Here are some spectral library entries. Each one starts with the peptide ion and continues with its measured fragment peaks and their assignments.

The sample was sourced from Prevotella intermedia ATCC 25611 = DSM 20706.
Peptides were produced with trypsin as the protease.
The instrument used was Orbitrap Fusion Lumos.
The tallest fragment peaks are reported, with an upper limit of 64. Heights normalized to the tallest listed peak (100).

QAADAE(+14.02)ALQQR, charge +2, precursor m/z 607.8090
599.307 (Intensität 100) (parent-H2O++ isotope)
615.358 (Intensität 83) (y5)
598.805 (Intensität 70) (parent-H2O++)
758.416 (Intensität 61) (y6)
1015.516 (Intensität 60) (y9)
829.453 (Intensität 58) (y7)
369.141 (Intensität 51) (b4-NH3)
944.480 (Intensität 40) (y8)
544.321 (Intensität 39) (y4)
440.178 (Intensität 33) (b5-NH3)
431.237 (Intensität 32) (y3)
172.108 (Intensität 31) (a2)
182.092 (Intensität 29) (b2-H2O)
200.103 (Intensität 28) (b2)
368.157 (Intensität 27) (b4-H2O)
155.081 (Intensität 22)
129.102 (Intensität 22)
154.097 (Intensität 18)
175.119 (Intensität 17) (y1)
303.178 (Intensität 17) (y2)
254.114 (Intensität 16) (b3-NH3)
271.140 (Intensität 13) (b3)
323.135 (Intensität 12)
1087.556 (Intensität 12) (y10 isotope)
975.453 (Intensität 12)
583.238 (Intensität 12) (b6-NH3)
253.130 (Intensität 11) (b3-H2O)
1086.554 (Intensität 10) (y10)
258.109 (Intensität 10) (int AAD)
552.279 (Intensität 10)
101.071 (Intensität 9) (a1)
187.071 (Intensität 9) (int AD)
183.076 (Intensität 9) (b2-NH3)
226.119 (Intensität 8)
341.146 (Intensität 7)
414.210 (Intensität 7) (y3-NH3)
439.194 (Intensität 6) (b5-H2O)
286.151 (Intensität 6) (y2-NH3)
590.299 (Intensität 6)
116.070 (Intensität 6)
582.253 (Intensität 5) (b6-H2O)
401.167 (Intensität 5) (int ADAE(+14.02))
653.289 (Intensität 5) (b7-H2O)
527.294 (Intensität 5) (y4-NH3)
598.332 (Intensität 5) (y5-NH3)
386.167 (Intensität 4) (b4)
654.280 (Intensität 4) (b7-NH3)
215.103 (Intensität 4) (int AE(+14.02))
330.130 (Intensität 4) (int DAE(+14.02))
147.113 (Intensität 4)
1122.596 (Intensität 4)
741.394 (Intensität 4) (y6-NH3)
412.183 (Intensität 4)
537.231 (Intensität 4)
394.172 (Intensität 3)
201.123 (Intensität 3)
86.096 (Intensität 3) (imm. L/I)
355.162 (Intensität 3)
472.204 (Intensität 3)
413.226 (Intensität 3) (y3-H2O)
396.199 (Intensität 3)
726.390 (Intensität 3)
860.425 (Intensität 3)
812.428 (Intensität 3) (y7-NH3)
Confidence in the match: 90%

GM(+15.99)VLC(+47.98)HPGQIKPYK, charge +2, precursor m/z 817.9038
930.538 (Intensität 100) (y8)
407.228 (Intensität 50) (y3)
535.322 (Intensität 25) (y4)
524.318 (Intensität 20) (int PGQIK)
304.132 (Intensität 18) (b3)
205.063 (Intensität 15) (b2)
623.295 (Intensität 14)
1067.596 (Intensität 12) (y9)
705.268 (Intensität 11) (b6)
129.102 (Intensität 11) (y1-H2O)
641.269 (Intensität 11) (b6-CH4SO)
534.302 (Intensität 10) (y9++)
417.215 (Intensität 10) (b4)
396.223 (Intensität 10) (int PGQI)
147.112 (Intensität 10) (y1)
1218.588 (Intensität 9) (y10)
261.123 (Intensität 9) (int PY)
833.484 (Intensität 9) (y7)
677.273 (Intensität 8) (a6)
785.902 (Intensität 8) (parent-CH4SO++)
310.175 (Intensität 8) (y2)
509.253 (Intensität 8)
289.060 (Intensität 7) (int C(+47.98)H)
283.139 (Intensität 7) (int PGQ)
233.128 (Intensität 7) (int PY-CO)
1100.481 (Intensität 7) (b10)
136.075 (Intensität 7) (imm. Y)
1072.484 (Intensität 6) (a10)
389.218 (Intensität 6) (y3-H2O)
1228.580 (Intensität 5) (b11)
666.340 (Intensität 5) (y11++)
559.296 (Intensität 5)
110.071 (Intensität 5) (imm. H)
987.400 (Intensität 5) (b9)
517.313 (Intensität 5) (y4-H2O)
1164.580 (Intensität 5) (b11-CH4SO)
912.528 (Intensität 5)
609.799 (Intensität 5) (y10++)
661.375 (Intensität 4)
595.302 (Intensität 4)
1008.490 (Intensität 4)
716.375 (Intensität 4)
402.144 (Intensität 4) (int LC(+47.98)H)
812.368 (Intensität 4)
613.273 (Intensität 4)
178.246 (Intensität 4)
648.406 (Intensität 4) (y5)
1036.487 (Intensität 4) (b10-CH4SO)
368.229 (Intensität 3)
240.133 (Intensität 3) (b3-CH4SO)
784.425 (Intensität 3)
988.391 (Intensität 3)
235.118 (Intensität 3) (int HP)
353.217 (Intensität 3) (b4-CH4SO)
971.432 (Intensität 3)
1119.601 (Intensität 3)
907.429 (Intensität 3)
552.292 (Intensität 3)
970.421 (Intensität 3)
213.086 (Intensität 3)
396.169 (Intensität 3)
923.395 (Intensität 2) (b9-CH4SO)
776.462 (Intensität 2) (y6)
578.281 (Intensität 2)
Confidence in the match: 90%

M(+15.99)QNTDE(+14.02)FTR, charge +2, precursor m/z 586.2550
896.410 (Intensität 100) (y7)
782.367 (Intensität 54) (y6)
165.069 (Intensität 52)
566.293 (Intensität 44) (y4)
681.320 (Intensität 36) (y5)
423.235 (Intensität 29) (y3)
276.101 (Intensität 27) (b2)
1007.443 (Intensität 26) (y8-NH3)
276.167 (Intensität 23) (y2)
879.386 (Intensität 20) (y7-NH3)
568.737 (Intensität 17)
175.119 (Intensität 16) (y1)
1024.468 (Intensität 15) (y8)
212.103 (Intensität 14) (b2-CH4SO)
1035.443 (Intensität 14)
554.257 (Intensität 14) (parent-CH4SO++)
1034.453 (Intensität 14)
259.075 (Intensität 13) (b2-NH3)
536.738 (Intensität 11)
528.226 (Intensität 11)
577.744 (Intensität 10) (parent-NH3++)
545.744 (Intensität 10)
390.144 (Intensität 8) (b3)
878.399 (Intensität 7) (y7-H2O)
195.076 (Intensität 7)
517.731 (Intensität 7)
560.226 (Intensität 7)
497.163 (Intensität 5)
101.071 (Intensität 5) (imm. Q)
116.070 (Intensität 5)
326.146 (Intensität 5) (b3-CH4SO)
559.732 (Intensität 4)
281.088 (Intensität 4)
764.357 (Intensität 4) (y6-H2O)
184.071 (Intensität 4)
503.733 (Intensität 4) (y8-H2O++)
84.044 (Intensität 4) (imm. Q-NH3)
258.091 (Intensität 4) (b2-H2O)
990.419 (Intensität 4)
1006.449 (Intensität 3) (y8-H2O)
1005.426 (Intensität 3)
509.218 (Intensität 3)
527.733 (Intensität 3)
862.360 (Intensität 3)
309.119 (Intensität 3)
259.140 (Intensität 3) (y2-NH3)
479.152 (Intensität 2)
534.267 (Intensität 2)
373.118 (Intensität 2) (b3-NH3)
707.299 (Intensität 2)
292.093 (Intensität 2)
406.209 (Intensität 2) (y3-NH3)
248.106 (Intensität 2) (a2)
1017.429 (Intensität 2)
756.399 (Intensität 2)
364.125 (Intensität 2)
291.109 (Intensität 2)
491.191 (Intensität 2) (b4)
495.220 (Intensität 2)
442.157 (Intensität 2)
275.117 (Intensität 2)
523.218 (Intensität 2)
129.102 (Intensität 2)
989.428 (Intensität 2)
Confidence in the match: 85%